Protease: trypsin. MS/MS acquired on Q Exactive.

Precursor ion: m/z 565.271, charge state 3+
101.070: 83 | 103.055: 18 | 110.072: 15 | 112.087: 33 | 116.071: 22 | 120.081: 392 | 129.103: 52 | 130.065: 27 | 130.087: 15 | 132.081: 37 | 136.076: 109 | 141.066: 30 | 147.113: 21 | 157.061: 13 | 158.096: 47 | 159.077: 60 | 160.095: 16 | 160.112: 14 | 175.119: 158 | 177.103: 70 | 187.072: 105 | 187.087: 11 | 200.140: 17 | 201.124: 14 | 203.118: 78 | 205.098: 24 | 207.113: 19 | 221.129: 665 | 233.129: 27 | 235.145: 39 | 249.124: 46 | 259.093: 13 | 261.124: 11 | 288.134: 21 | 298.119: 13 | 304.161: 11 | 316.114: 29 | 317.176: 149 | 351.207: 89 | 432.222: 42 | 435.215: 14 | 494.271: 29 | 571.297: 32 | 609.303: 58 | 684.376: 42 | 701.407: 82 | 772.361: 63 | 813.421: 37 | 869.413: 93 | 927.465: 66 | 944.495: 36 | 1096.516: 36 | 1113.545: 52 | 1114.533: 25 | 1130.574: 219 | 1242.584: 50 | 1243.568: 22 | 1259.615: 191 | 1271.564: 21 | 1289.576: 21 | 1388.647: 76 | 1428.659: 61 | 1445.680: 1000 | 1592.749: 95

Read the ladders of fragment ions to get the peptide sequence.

Taking the precursor at m/z 565.271 with its charge of 3+, we get a neutral mass of 1692.791 Da.

The y series goes from the C-terminus, and its starting value is water plus a proton (19.018):
y1 175.119: +156.101 = R
y2 304.161: +129.042 = E
y3 432.222: +128.061 = Q
y5 701.407: +269.185 = possibly L/I + R
y7 944.495: +243.088 = possibly D + Q, or E + N, or G + W
y8 1130.574: +186.079 = W
y9 1259.615: +129.041 = E
y10 1388.647: +129.032 = E
y11 1445.680: +57.033 = G
y12 1592.749: +147.069 = F
Last y ion to MH+: 101.05 = T

Sequence with mass gaps: TFGEEW<gap 243.088><gap 269.185>QER.

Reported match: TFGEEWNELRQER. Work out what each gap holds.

243.088 = NE (calculated 243.086)
269.185 = LR (calculated 269.185)
The peptide's calculated mass is 1692.786 Da.

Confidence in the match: high, 99%
Peak labels:
Q immonium: 101.070
R-NH3 immonium: 112.087
F immonium: 120.081
internal GE-CO: 159.077
y1: 175.119
internal FG-CO: 177.103
internal GE: 187.072
internal FG: 205.098
a2: 221.129
b2: 249.124
internal EE: 259.093
b3-H2O: 288.134
y2: 304.161
internal GEE: 316.114
y5(2+): 351.207
y3: 432.222
y4-NH3: 571.297
y5-NH3: 684.376
y5: 701.407
y6-NH3: 813.421
y7-NH3: 927.465
y7: 944.495
y8-NH3: 1113.545
y8: 1130.574
y9-NH3: 1242.584
y9: 1259.615
y10: 1388.647
y11-NH3: 1428.659
y11: 1445.680
y12: 1592.749